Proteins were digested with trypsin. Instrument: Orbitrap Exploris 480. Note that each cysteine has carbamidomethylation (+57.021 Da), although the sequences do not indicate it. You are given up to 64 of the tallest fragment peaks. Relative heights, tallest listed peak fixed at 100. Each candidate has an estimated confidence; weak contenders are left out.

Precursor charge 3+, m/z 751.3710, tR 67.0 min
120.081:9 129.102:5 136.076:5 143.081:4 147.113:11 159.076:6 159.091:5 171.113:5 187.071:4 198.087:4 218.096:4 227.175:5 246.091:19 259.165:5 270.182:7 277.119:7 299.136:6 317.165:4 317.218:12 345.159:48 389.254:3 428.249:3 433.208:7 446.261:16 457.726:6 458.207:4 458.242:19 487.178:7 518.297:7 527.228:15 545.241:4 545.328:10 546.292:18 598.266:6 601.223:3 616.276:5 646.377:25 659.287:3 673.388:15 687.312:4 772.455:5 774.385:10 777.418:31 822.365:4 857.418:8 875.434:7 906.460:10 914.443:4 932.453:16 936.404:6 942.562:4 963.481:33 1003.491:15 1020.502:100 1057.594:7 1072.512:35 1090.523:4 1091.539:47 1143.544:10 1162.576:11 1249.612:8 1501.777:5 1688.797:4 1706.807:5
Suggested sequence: IGVFEPMTGASAAGGEMTVEGIK, 99%
Calculated mass: 2251.0865 Da | Order not shown by the fragments: I1-G2, F4-E5, P6-M7, G21-I22
Labelled peaks: y1 147.11; y3 317.22; y4 446.26; y5 545.33; y6 646.38; y7 777.42; y8 906.46; y9 963.48; y10 1020.50; y11 1091.54; y12 1162.58; y13 1249.61; y18 1706.81; b2 171.11; b3 270.18; b5 546.29; b7 774.39; b8 875.43; b9 932.45; b10 1003.49; b11 1090.52; y1-H2O 129.10; y4-H2O 428.25; y18-H2O 1688.80; b8-H2O 857.42; b9-H2O 914.44; b11-H2O 1072.51; b12-H2O 1143.54; a5 518.30; AA internal 143.08; TG internal 159.08; GE internal 187.07; FE internal 277.12; GVFE internal 433.21; PMTGA internal 458.21; PMTGAS internal 545.24; F immonium 120.08